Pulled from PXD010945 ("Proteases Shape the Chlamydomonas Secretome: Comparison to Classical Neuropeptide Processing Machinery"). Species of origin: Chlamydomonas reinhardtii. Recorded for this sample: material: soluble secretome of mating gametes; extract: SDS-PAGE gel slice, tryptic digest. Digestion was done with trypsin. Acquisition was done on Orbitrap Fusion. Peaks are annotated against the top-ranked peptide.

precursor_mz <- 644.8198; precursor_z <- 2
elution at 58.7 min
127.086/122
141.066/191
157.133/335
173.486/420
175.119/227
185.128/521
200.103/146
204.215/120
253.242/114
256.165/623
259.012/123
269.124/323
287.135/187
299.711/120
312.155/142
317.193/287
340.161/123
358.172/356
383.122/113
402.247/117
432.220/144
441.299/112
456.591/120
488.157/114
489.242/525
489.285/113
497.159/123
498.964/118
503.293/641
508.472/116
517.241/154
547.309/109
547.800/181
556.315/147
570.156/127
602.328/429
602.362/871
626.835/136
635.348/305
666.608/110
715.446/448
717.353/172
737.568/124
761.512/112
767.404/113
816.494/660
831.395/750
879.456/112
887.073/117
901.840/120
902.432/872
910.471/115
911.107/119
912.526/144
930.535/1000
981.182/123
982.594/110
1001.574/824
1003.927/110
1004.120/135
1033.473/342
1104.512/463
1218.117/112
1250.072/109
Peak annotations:
175.119	y1 +R
317.193	y3 +AA
432.220	y4 +D
489.242	y5 +G
602.328	y6 +I
717.353	y7 +D
831.395	y8 +N
902.432	y9 +A
1033.473	y10 +M
517.241	y10(2+)
1104.512	y11 +A
185.128	b2 +LA
256.165	b3 +A
157.133	a2
Peptide: LAAMANDIGDAAR
Probability correct: 99%
PTMs: none; Formula: C52H89N17O19S; Monoisotopic mass: 1287.6241 Da; Mass error: +0.7 ppm; Intensity explained: 35%; Bonds covered: 10 of 12; Source protein: Uncharacterized protein (CHLRE_08g380201v5, A0A2K3DHZ1); Protein positions: 182-194; Residues the ladder does not order: L1-A2